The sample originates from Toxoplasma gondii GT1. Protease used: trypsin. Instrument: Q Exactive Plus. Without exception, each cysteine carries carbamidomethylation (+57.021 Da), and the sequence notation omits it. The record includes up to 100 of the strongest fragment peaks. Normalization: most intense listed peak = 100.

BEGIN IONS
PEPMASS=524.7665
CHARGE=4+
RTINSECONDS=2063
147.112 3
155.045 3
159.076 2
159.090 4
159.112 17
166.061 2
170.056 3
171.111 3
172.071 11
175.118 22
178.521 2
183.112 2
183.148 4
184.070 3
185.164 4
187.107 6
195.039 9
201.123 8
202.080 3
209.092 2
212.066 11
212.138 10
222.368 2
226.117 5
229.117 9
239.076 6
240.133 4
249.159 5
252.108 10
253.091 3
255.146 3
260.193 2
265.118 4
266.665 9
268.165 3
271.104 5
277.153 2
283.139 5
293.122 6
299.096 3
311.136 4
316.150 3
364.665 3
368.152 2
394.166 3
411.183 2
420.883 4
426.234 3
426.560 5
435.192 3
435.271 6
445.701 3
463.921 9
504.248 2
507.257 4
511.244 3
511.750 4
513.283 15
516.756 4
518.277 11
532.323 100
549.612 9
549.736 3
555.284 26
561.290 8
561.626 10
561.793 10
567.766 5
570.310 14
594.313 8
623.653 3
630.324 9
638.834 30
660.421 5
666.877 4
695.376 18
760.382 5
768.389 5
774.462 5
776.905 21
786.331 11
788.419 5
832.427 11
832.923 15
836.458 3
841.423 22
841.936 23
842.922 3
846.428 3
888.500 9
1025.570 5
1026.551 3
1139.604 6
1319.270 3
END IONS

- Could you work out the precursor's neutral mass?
  2095.037 Da, calculated as (m/z − 1.00728) × 4.

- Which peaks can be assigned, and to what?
  175.118	y1+
435.271	y3+
532.323	y4+
266.665	y4++
660.421	y5+
774.462	y6+
888.500	y7+
1025.570	y8+
513.283	y8++
1139.604	y9+
570.310	y9++
638.834	y10++
695.376	y11++
463.921	y11+++
776.905	y12++
518.277	y12+++
841.423	y13++
561.290	y13+++
594.313	y14+++
172.071	b2+
561.793	y9-NH3++
630.324	y10-NH3++
768.389	y12-NH3++
832.427	y13-H2O++
832.923	y13-NH3++
155.045	b2-NH3+
212.066	b3-NH3+
299.096	b4-NH3+
159.112	int. SV-CO
184.070	int. GGS-H2O
187.107	int. SV
201.123	int. VE-CO
202.080	int. GGS
229.117	int. VE
249.159	int. YL-CO
252.108	int. HN
277.153	int. YL
316.150	int. SVE
561.626	y13+++ isotope

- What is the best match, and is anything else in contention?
  NGGSVEYLHNHNNKPFIR
Estimated probability: 99%